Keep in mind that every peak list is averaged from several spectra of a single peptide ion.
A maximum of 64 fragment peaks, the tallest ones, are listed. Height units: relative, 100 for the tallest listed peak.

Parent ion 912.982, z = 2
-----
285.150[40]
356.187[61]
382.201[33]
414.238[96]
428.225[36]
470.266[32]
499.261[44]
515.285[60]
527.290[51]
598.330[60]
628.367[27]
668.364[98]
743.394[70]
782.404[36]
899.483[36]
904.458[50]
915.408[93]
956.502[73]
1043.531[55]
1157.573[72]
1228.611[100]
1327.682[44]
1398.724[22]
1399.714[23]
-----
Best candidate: AAAAAAAVANSGGVDLTPAAR
Assignment confidence: 99%
Modified residues: none; Formula: C76H129N25O27; Calculated monoisotopic mass: 1823.9490 Da; Share of listed intensity explained: 73%
Marked peaks: 1228.611 (y13), 668.364 (b9), 414.238 (y4), 956.502 (y10), 1157.573 (y12), 743.394 (y7), 356.187 (b5), 515.285 (y5), 1043.531 (y11), 904.458 (p-NH3++), 1327.682 (y14), 285.150 (b4), 782.404 (b10), 899.483 (y9), 628.367 (y6), 1399.714 (y15 isotope), 1398.724 (y15)

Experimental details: The sample derives from Zea mays. Fragmentation type: CID.